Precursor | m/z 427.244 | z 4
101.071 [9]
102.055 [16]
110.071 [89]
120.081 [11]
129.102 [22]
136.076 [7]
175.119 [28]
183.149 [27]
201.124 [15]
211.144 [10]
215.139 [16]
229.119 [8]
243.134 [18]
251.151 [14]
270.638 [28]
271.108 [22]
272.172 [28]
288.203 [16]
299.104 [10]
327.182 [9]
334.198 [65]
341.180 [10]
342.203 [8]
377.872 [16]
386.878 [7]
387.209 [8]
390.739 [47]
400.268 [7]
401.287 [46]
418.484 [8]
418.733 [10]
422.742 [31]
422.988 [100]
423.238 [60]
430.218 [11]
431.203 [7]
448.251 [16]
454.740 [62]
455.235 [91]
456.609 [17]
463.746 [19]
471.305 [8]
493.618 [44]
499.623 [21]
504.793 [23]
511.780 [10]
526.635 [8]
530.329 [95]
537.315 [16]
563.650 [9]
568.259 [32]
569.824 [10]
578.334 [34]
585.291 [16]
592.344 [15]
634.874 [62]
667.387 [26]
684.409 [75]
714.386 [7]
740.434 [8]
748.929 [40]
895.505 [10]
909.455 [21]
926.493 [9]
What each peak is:
y1 175.119
y2 288.203
y3 401.287
y4 530.329
y5 667.387
y5(2+) 334.198
y6(2+) 390.739
y7 895.505
y7(2+) 448.251
y8(2+) 504.793
y12(3+) 526.635
b4 585.291
b7(2+) 463.746
b3-18 430.218
b3-17 431.203
b4-17 568.259
b5-17(2+) 341.180
b7-17 909.455
b7-18(2+) 454.740
b7-17(2+) 455.235
a1 101.071
precursor-18(4+) 422.742
precursor-17(4+) 422.988
internal LD-28 201.124
internal EL-28 215.139
internal LD 229.119
internal EL 243.134
internal HL 251.151
internal LLD 342.203
immonium E 102.055
immonium H 110.071
immonium Y 136.076
precursor-17(4+) M+1 423.238
Best match: QYRHLLDIHELLR (prob. 99%)
Molecular formula: C77H124N24O20 | Theoretical neutral mass: 1704.9424 Da | Bonds covered: 10 of 12 | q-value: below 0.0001 | Organism: Akkermansia muciniphila | Precursor neutral mass: 1704.947 Da

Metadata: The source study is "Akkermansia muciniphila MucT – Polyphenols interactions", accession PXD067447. Sample origin: Akkermansia muciniphila ATCC BAA-835. The sample: strain: MucT (ATCC BAA-835); material: cells; medium: basal medium; treatment: vehicle control; time: 21 h. Digestion enzyme: trypsin. Fragmentation was carried out by HCD, with Orbitrap Exploris 480 as the instrument.